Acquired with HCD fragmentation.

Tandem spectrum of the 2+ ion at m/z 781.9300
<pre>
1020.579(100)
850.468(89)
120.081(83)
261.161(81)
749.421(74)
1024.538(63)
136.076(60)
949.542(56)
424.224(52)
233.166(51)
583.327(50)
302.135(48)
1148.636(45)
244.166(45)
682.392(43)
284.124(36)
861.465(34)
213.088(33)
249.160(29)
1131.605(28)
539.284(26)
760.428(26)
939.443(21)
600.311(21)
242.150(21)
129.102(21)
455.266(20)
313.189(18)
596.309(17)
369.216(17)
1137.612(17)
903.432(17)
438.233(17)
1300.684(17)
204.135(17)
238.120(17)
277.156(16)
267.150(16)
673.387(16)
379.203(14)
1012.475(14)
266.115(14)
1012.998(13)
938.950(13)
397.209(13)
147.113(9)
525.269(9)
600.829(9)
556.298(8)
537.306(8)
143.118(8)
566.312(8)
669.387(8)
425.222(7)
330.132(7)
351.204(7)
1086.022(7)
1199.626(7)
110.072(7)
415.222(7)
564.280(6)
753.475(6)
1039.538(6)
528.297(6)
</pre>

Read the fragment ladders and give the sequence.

The neutral mass is 1561.845 Da for the 2+ precursor at m/z 781.9300.

The y series goes from the C-terminus, and its starting value is water plus a proton (19.018):
y1 147.113: +128.095 = K
y2 204.135: +57.022 = G
y3 351.204: +147.069 = F
y4 438.233: +87.029 = S
y5 539.284: +101.051 = T
y7 749.421: +210.137 = tentatively L/I + P, order unknown
y8 850.468: +101.047 = T
y9 949.542: +99.074 = V
y10 1020.579: +71.037 = A
y11 1148.636: +128.057 = Q
What remains between the final y ion and the whole peptide (MH+)? 414.22 = an unread stretch

b ions, from the N-terminus, starting at a proton (1.007):
b? 302.135: +301.128 = an unread stretch
b? 415.222: +113.087 = L/I

Putting the steps together: [301.128 Da]LQAVT[210.137 Da]TSFGK. This is not a full sequence. L is written for L/I.

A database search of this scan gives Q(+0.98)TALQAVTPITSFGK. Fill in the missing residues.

301.128 Da is Q(+0.98)TA, whose residues add up to 301.127.
210.137 Da is PI, whose residues add up to 210.137.
Whole peptide: calculated 1561.835 Da, measured 1561.845.

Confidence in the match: confident, 99%
What each peak is:
imm F	120.081
y1-H2O	129.102
y1	147.113
y2	204.135
b2-H2O	213.088
int. LQ	242.150
b3-H2O	284.124
b3	302.135
int. ALQ	313.189
y3	351.204
int. AVTP	369.216
b4-H2O	397.209
b4	415.222
y4	438.233
b5-H2O	525.269
y5	539.284
y11-NH3++	566.312
b6-H2O	596.309
y7	749.421
y8	850.468
y9	949.542
y10	1020.579
y11-NH3	1131.605
y11	1148.636